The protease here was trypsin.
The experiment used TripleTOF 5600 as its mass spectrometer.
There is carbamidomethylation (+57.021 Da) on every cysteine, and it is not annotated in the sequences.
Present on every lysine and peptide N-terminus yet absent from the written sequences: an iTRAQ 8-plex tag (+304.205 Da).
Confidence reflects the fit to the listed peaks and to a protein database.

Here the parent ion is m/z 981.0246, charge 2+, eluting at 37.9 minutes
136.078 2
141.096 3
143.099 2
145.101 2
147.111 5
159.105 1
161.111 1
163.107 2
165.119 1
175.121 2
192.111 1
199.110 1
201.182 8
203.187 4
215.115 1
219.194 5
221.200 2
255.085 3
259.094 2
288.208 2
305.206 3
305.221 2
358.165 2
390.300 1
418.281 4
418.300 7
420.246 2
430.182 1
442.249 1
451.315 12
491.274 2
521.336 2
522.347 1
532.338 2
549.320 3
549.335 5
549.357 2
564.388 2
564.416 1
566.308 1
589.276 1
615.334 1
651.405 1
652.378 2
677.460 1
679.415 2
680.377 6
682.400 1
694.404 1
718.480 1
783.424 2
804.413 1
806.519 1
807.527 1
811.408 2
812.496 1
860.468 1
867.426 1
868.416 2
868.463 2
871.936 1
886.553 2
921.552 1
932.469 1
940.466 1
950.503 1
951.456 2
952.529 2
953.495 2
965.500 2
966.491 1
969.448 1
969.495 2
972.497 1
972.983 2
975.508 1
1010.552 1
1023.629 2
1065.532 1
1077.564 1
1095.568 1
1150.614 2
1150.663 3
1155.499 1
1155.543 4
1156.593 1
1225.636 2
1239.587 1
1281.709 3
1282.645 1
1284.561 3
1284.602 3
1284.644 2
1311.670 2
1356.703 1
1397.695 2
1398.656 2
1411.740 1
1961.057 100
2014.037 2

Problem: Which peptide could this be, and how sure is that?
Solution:
  LMMMGTADEIIK: near certain, 99%

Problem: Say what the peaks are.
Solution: 390.300 -> a1, 418.300 -> b1, 451.315 -> y1, 521.336 -> a2, 549.335 -> b2, 652.378 -> a3, 680.377 -> b3, 783.424 -> a4, 806.519 -> y4, 811.408 -> b4, 921.552 -> y5, 969.495 -> b6, 1150.663 -> y8, 1155.543 -> b8, 1281.709 -> y9, 1284.602 -> b9, 1397.695 -> b10

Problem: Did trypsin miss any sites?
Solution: No.